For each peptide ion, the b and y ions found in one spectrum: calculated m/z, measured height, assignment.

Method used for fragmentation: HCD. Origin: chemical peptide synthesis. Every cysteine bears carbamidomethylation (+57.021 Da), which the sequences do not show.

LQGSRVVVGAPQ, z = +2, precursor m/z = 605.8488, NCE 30
147.076 8 y1
242.150 2 b2
244.129 100 y2
315.166 3 y3
372.188 1 y4
448.769 1 b9^2
471.256 1 y5
740.441 4 b7
839.510 8 b8
896.531 4 b9
967.568 49 b10
969.548 5 y10

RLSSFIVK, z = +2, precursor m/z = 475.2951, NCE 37
147.113 37 y1
246.181 17 y2
359.265 1 y3
444.257 18 b4
591.325 100 b5
704.409 60 b6
803.477 9 b7

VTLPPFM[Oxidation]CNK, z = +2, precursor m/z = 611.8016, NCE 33
147.113 2 y1
201.123 14 b2
261.156 3 y2
406.675 14 y6^2
421.186 3 y3
455.202 100 y7^2
511.744 2 y8^2
568.222 3 y4
715.290 4 y5
812.343 26 y6
909.396 53 y7
1022.480 4 y8

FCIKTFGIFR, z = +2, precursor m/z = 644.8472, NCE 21
175.119 8 y1
308.106 90 b2
322.187 12 y2
421.190 54 b3
491.298 27 y8^2
492.293 16 y4
549.285 18 b4
571.313 30 y9^2
639.361 38 y5
650.333 13 b5
740.409 100 y6
797.401 7 b6
868.504 79 y7
967.507 9 b8
981.588 68 y8

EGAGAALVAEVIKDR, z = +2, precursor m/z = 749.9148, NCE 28
175.119 18 y1
187.071 5 b2
258.108 6 b3
290.146 8 y2
315.130 6 b4
386.167 14 b5
418.241 13 y3
457.204 21 b6
465.274 2 y8^2
521.816 4 y9^2
531.325 14 y4
557.335 10 y10^2
570.288 21 b7
592.854 8 y11^2
621.364 22 y12^2
630.393 14 y5
656.883 13 y13^2
669.357 16 b8
685.394 13 y14^2
740.394 10 b9
759.436 27 y6
830.473 100 y7
869.436 5 b10
929.541 92 y8
968.505 4 b11
1042.625 59 y9
1081.589 3 b12
1113.663 53 y10
1184.700 10 y11
1241.721 9 y12
1324.711 6 b14

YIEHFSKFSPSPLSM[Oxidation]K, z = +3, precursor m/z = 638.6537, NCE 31
147.113 14 y1
277.155 38 b2
294.148 11 y2
296.162 21 y5^2
339.678 3 y6^2
381.180 29 y3
388.205 54 y7^2
406.197 8 b3
431.721 8 y8^2
453.229 7 b7^2
494.264 9 y4
526.764 11 b8^2
543.256 25 b4
569.302 6 y10^2
570.280 35 b9^2
591.317 100 y5
612.818 3 y11^2
618.806 7 b10^2
662.322 26 b11^2
678.349 36 y6
686.352 17 y12^2
690.325 26 b5
710.848 3 b12^2
754.882 25 y13^2
767.390 3 b13^2
775.402 92 y7
777.357 27 b6
810.906 17 b14^2
819.403 35 y14^2
862.434 33 y8
875.945 8 y15^2
905.452 21 b7
1009.502 17 y9
1052.520 6 b8
1137.597 3 y10
1139.552 17 b9
1224.629 8 y11
1371.698 2 y12

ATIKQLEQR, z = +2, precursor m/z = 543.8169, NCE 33
173.092 13 b2
175.119 11 y1
303.178 30 y2
401.233 38 y6^2
414.271 2 b4
432.220 15 y3
457.775 22 y7^2
508.298 14 y8^2
542.330 6 b5
545.304 39 y4
673.363 100 y5
784.456 8 b7
801.458 74 y6
914.542 23 y7
1015.589 1 y8

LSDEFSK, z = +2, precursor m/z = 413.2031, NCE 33
147.113 28 y1
201.123 11 b2
234.145 67 y2
316.150 1 b3
381.213 44 y3
510.256 30 y4
625.283 33 y5
712.315 100 y6

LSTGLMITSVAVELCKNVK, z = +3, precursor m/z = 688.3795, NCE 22
201.123 32 b2
359.193 6 b4
472.277 6 b5
580.329 3 y10^2
603.317 5 b6
623.845 5 y11^2
674.369 23 y12^2
730.911 36 y13^2
761.434 3 y6
796.431 73 y14^2
852.973 18 y15^2
881.484 52 y16^2
890.476 2 y7
932.008 100 y17^2
975.524 47 y18^2
1060.582 3 y9

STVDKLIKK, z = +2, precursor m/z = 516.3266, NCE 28
147.113 82 y1
189.087 65 b2
275.208 40 y2
288.155 5 b3
372.753 5 y6^2
388.292 16 y3
403.182 25 b4
422.287 75 y7^2
443.274 4 b8^2
472.811 44 y8^2
501.376 18 y4
531.277 14 b5
629.471 40 y5
644.361 61 b6
744.498 86 y6
757.445 100 b7
843.566 95 y7
885.540 30 b8

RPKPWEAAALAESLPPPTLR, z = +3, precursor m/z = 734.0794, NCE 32
175.119 4 y1
254.161 5 b2
292.182 6 y5^2
340.708 19 y6^2
382.256 1 b3
433.238 2 b7^2
468.756 7 b8^2
486.303 5 y4
504.275 15 b9^2
560.817 12 b10^2
583.356 10 y5
596.335 4 b11^2
660.857 5 b12^2
680.409 100 y6
704.373 5 b13^2
793.493 6 y7
794.431 3 b6
865.468 3 b7
880.525 12 y8
936.505 3 b8
1007.542 6 b9
1009.568 9 y9
1080.605 7 y10
1120.626 4 b10
1191.663 2 b11
1193.689 1 y11
1320.706 1 b12
1407.738 2 b13
1520.822 3 b14

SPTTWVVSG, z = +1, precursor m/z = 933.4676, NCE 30
163.071 5 y2
185.092 15 b2
262.140 5 y3
387.187 79 b4
547.287 5 y5
573.267 94 b5
672.335 100 b6
771.404 25 b7
858.436 6 b8

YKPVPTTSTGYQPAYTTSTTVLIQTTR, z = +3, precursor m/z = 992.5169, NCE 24
292.166 25 b2
377.214 32 y3
488.287 17 b4
505.273 60 y4
618.357 79 y5
662.333 34 b12^2
731.441 97 y6
746.378 42 b14^2
826.946 81 y15^2
827.909 20 b15^2
830.509 72 y7
878.433 29 b16^2
890.976 7 y16^2
928.957 14 b17^2
931.557 69 y8
975.515 9 b9
1032.605 60 y9
1119.637 81 y10
1123.055 21 b21^2
1179.597 12 b22^2
1195.599 24 b11
1220.684 84 y11
1244.632 14 y23^2
1321.732 100 y12
1323.658 100 b12
1484.796 49 y13
1491.748 17 b14
1555.833 12 y14
1652.885 39 y15
1654.811 8 b15